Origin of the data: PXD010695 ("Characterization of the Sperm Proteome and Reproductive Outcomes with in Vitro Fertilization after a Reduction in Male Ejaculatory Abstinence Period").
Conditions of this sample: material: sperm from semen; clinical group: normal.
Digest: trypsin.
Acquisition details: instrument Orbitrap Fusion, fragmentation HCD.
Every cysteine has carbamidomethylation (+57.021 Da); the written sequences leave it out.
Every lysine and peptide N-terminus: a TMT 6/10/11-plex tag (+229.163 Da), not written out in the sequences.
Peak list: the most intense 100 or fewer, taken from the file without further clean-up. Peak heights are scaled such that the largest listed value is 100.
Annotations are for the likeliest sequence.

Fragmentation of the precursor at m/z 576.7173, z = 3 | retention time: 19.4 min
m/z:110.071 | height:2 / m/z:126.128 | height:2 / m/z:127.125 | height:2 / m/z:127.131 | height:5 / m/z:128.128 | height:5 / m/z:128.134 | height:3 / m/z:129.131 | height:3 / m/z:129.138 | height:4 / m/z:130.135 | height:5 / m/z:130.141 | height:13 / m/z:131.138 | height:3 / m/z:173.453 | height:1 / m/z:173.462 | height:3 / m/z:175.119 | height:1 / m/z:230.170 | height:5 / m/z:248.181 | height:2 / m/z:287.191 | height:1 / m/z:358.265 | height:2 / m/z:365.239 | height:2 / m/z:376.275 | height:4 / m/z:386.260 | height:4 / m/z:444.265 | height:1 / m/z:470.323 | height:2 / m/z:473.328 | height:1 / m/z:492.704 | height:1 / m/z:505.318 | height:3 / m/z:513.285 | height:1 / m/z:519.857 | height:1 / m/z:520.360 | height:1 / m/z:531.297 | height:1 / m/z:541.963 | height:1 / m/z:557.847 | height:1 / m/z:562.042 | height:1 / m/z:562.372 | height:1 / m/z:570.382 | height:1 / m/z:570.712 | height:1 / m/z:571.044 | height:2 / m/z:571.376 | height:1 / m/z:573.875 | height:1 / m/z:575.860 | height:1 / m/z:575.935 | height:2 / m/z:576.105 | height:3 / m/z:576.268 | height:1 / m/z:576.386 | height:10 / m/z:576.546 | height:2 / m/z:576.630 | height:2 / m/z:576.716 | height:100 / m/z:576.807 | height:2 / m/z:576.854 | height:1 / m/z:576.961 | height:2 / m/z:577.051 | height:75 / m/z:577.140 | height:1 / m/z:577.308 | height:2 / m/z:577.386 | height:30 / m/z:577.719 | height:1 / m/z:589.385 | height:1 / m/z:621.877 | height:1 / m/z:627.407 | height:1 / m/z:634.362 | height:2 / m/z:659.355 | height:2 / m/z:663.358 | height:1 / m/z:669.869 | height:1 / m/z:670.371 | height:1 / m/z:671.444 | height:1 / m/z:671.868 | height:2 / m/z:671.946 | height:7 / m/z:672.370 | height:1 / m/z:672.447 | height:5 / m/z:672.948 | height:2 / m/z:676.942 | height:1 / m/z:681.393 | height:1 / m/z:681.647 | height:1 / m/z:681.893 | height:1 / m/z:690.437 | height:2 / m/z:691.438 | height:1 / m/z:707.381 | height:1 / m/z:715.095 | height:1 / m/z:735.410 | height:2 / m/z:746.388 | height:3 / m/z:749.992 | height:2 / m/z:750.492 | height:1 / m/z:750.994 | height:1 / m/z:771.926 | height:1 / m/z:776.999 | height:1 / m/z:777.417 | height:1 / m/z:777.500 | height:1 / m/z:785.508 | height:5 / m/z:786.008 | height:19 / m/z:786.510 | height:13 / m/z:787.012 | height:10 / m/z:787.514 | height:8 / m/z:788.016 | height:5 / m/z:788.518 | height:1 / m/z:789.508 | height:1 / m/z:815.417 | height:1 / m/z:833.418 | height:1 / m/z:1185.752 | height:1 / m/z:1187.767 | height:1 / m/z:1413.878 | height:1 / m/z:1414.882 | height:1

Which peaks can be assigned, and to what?
126.128 [tag reporter], 127.125 [tag reporter], 127.131 [tag reporter], 128.128 [tag reporter], 128.134 [tag reporter], 129.131 [tag reporter], 129.138 [tag reporter], 130.135 [tag reporter], 130.141 [tag reporter], 131.138 [tag reporter], 230.170 [intact tag], 287.191 [b1], 358.265 [a2], 376.275 [y1], 386.260 [b2], 470.323 [b5^2+], 519.857 [b6^2+], 520.360 [b6^2+ 13C], 570.382 [b7^2+], 571.044 [parent-NH3^3+], 571.376 [y3-H2O], 576.716 [parent^3+], 589.385 [y3], 627.407 [b8^2+], 671.946 [y8^2+], 672.447 [y8^2+ 13C], 672.948 [y8^2+ 13C2], 676.942 [b9^2+], 690.437 [y4], 691.438 [y4 13C], 789.508 [y5]

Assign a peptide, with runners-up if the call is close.
GVPVKVTNVK
Certainty: 99%

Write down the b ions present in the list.
b1, b2, b5, b6, b7, b8 and b9.